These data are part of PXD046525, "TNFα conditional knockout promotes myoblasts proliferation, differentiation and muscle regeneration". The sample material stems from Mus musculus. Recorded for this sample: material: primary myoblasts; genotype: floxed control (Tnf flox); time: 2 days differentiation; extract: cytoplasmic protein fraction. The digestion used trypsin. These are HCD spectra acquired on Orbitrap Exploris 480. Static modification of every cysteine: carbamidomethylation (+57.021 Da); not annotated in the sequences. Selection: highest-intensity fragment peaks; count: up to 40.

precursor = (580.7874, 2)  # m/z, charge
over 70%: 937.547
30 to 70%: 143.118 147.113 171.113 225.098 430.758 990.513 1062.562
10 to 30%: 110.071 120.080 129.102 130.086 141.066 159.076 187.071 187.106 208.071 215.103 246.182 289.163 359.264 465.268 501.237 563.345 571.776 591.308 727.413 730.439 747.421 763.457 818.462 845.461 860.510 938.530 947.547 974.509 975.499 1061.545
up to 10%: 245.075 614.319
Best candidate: ADEDEEIIVK (0.99)
Modified residues: none
Mass error: -0.5 ppm
Explained intensity: 23%
Bonds covered: 6 of 9
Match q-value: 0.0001
Assignments: 147.11 is y_1, 246.18 is y_2, 359.26 is y_3, 730.44 is y_6, 845.46 is y_7, 974.51 is y_8, 187.07 is b_2, 129.10 is y_1-H2O, 130.09 is y_1-NH3, 159.08 is a_2, 571.78 is precursor-H2O^2
Likely also present: VDSPTVTTTLK (2+, m/z 581.32): 215.10 is b_2, 763.46 is y_7, 860.51 is y_8, 947.55 is y_9, 1062.56 is y_10